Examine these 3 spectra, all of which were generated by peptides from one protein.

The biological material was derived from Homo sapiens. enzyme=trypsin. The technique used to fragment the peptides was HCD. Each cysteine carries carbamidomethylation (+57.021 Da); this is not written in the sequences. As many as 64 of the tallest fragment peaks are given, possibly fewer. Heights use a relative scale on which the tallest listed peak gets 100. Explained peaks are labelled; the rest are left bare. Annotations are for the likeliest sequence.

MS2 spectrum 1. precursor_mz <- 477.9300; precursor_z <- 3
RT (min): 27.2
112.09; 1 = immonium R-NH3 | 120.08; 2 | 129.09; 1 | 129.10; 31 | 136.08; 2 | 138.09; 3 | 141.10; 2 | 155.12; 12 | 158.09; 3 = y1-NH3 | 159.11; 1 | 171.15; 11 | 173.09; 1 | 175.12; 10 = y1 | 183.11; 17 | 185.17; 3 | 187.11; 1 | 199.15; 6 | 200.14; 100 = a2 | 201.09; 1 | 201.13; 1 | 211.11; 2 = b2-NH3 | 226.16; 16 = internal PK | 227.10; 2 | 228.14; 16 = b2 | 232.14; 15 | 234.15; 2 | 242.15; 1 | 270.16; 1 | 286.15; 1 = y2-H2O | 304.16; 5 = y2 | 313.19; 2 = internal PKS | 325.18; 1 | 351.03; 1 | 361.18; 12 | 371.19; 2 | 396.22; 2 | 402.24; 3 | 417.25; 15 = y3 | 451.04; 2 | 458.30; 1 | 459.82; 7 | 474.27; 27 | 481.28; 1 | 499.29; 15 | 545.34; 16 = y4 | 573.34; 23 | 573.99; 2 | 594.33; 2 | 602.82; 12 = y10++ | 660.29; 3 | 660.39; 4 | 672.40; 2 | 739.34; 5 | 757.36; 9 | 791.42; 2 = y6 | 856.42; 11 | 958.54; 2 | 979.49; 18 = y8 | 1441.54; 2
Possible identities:
- NLPKSTMDKLER [90%]

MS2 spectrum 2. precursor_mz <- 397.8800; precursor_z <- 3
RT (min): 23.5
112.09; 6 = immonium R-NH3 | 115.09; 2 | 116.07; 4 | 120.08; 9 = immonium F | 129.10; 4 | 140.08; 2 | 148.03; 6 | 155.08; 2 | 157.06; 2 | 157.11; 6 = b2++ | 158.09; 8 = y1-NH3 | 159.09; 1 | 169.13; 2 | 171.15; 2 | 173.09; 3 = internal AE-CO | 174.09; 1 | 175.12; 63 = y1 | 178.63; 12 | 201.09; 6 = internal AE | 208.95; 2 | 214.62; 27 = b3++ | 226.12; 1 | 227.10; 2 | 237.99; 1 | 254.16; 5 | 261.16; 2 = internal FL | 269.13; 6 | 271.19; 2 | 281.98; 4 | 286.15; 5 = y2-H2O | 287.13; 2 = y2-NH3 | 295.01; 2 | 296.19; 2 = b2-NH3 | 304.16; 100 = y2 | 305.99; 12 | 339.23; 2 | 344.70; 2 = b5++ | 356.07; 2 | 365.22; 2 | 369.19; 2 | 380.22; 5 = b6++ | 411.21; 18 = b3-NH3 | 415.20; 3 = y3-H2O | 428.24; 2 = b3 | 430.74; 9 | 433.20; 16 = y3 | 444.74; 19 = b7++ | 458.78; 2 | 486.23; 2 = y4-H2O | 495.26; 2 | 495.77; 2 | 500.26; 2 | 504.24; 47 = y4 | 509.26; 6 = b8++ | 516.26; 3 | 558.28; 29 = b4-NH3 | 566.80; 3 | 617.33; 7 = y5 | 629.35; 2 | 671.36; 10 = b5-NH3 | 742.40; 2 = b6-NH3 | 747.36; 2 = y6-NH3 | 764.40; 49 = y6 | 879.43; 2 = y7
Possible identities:
- RRDFLAEER [99%]

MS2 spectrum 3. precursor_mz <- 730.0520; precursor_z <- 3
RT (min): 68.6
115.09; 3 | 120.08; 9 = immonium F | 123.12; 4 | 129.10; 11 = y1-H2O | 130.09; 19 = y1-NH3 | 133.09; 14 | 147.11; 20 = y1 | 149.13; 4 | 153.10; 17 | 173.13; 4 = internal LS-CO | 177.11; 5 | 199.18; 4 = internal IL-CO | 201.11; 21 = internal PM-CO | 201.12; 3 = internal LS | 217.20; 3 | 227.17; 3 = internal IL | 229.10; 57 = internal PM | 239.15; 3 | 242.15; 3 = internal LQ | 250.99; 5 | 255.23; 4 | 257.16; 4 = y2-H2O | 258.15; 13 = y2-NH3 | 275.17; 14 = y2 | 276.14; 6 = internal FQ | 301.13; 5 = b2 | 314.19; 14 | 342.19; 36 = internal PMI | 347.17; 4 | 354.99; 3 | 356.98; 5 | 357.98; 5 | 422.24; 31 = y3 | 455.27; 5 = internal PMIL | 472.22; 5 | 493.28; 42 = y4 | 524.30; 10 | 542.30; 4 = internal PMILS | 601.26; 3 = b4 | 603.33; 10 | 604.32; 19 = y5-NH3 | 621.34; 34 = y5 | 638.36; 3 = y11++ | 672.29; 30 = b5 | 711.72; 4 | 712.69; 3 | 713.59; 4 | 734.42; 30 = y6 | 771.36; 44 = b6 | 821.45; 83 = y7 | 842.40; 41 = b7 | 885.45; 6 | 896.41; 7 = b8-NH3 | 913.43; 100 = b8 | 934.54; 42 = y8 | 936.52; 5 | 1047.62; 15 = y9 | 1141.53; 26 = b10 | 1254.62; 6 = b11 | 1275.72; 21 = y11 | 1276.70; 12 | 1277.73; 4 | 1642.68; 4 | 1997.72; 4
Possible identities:
- HYNWAVAAPMILSLQAFQK [99%]

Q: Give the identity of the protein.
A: Phosphatidate phosphatase LPIN3 (LPIN3, Q9BQK8).

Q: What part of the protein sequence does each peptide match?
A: HYNWAVAAPMILSLQAFQK (487-505), NLPKSTMDKLER (506-517), RRDFLAEER (533-541).

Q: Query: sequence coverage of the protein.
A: 40 of 851 amino acid residues (5%).